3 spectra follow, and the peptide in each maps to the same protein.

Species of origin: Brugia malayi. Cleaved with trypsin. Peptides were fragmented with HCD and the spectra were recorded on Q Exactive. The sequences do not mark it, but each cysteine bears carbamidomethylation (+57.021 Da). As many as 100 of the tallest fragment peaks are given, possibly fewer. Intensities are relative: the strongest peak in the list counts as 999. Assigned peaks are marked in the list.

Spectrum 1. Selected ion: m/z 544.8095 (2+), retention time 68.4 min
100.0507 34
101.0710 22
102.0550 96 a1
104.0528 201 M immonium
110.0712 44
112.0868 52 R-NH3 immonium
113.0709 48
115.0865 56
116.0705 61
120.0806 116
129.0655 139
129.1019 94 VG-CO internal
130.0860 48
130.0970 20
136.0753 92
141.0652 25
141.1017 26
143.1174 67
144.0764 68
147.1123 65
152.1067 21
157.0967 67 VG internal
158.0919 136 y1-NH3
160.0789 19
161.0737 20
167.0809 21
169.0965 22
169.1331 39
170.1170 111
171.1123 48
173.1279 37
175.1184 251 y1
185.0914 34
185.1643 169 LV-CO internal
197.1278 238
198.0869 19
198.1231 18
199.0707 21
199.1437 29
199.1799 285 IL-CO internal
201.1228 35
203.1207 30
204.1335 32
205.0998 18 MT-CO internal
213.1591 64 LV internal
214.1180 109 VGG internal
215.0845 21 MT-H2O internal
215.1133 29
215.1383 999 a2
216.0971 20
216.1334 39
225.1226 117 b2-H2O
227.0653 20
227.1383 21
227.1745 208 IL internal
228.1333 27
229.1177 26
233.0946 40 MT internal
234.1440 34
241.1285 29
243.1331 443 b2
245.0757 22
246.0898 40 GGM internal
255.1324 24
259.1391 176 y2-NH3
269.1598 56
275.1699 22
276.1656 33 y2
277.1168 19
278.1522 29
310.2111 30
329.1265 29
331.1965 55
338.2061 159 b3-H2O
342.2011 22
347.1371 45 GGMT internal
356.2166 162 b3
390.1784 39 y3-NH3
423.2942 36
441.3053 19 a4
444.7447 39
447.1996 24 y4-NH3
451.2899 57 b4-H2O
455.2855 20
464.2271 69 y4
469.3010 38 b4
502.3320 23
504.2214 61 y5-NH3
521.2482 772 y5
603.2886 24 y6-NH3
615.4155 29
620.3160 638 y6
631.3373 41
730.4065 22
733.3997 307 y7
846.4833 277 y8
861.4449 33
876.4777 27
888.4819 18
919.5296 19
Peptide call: EILLVGGMTR
Estimated confidence: 99%

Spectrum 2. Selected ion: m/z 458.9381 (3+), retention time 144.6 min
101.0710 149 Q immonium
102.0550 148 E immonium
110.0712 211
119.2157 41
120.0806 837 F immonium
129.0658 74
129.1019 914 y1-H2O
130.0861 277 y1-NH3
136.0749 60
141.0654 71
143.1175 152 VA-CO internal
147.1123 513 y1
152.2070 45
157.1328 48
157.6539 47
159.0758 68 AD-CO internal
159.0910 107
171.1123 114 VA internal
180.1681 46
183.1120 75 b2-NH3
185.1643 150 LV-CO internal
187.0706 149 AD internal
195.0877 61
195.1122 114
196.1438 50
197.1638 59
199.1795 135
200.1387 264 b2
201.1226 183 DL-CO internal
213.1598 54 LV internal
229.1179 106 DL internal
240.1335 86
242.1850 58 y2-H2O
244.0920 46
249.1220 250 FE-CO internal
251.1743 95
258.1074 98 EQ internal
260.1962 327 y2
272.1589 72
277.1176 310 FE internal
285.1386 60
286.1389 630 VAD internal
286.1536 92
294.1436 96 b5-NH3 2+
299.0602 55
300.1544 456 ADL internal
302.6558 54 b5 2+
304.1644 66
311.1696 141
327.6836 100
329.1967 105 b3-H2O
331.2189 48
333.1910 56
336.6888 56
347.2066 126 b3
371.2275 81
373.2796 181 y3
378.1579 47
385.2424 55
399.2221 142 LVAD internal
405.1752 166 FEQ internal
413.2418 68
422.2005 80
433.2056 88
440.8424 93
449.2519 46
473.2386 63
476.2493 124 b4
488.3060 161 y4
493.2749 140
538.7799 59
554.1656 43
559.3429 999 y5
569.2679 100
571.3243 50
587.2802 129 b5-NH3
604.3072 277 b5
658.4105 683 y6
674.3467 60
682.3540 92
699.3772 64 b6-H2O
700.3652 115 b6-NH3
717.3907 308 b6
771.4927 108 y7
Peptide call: AKFEQLVADLIK
Estimated confidence: 99%

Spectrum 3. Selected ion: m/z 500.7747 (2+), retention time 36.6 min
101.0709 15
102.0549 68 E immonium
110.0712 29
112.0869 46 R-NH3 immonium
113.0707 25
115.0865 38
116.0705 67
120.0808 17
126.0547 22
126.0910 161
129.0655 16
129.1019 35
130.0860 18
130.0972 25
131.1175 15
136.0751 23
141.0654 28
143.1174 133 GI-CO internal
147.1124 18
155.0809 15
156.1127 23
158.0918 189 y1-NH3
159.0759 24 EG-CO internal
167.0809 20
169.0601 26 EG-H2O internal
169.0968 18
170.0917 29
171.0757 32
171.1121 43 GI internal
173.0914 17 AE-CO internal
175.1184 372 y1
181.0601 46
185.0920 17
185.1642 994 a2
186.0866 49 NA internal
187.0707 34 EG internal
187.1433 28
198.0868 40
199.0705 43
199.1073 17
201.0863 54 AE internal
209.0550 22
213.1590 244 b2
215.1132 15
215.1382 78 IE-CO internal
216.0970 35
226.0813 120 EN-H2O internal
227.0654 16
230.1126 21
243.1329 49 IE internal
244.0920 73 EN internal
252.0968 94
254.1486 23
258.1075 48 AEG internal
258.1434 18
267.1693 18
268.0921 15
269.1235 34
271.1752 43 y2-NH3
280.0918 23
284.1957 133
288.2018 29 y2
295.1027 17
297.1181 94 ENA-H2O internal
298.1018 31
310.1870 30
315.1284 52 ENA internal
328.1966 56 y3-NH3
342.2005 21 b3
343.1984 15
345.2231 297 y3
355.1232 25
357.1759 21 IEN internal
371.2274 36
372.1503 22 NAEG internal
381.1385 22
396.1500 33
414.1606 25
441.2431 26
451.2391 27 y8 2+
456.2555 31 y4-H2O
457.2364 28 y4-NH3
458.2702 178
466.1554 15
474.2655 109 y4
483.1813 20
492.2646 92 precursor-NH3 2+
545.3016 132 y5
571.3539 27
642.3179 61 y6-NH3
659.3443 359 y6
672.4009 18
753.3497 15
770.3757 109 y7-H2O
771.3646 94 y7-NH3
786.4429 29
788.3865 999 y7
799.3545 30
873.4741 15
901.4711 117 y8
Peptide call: VIENAEGIR
Estimated confidence: 99%
Likely co-fragmented peptide: QSNTLPSVR, charge 2, m/z 501.27; its peaks: 216.10 -> b2 | 458.27 -> y4 | 571.35 -> y5 | 672.40 -> y6 | 786.44 -> y7 | 873.47 -> y8

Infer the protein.
Bm13662, isoform a (bma-hsp-6, A0A0H5S7C6).

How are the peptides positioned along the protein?
VIENAEGIR (65-73), AKFEQLVADLIK (337-348), EILLVGGMTR (370-379).

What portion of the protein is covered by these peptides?
Covered residues: 31/669 (5%).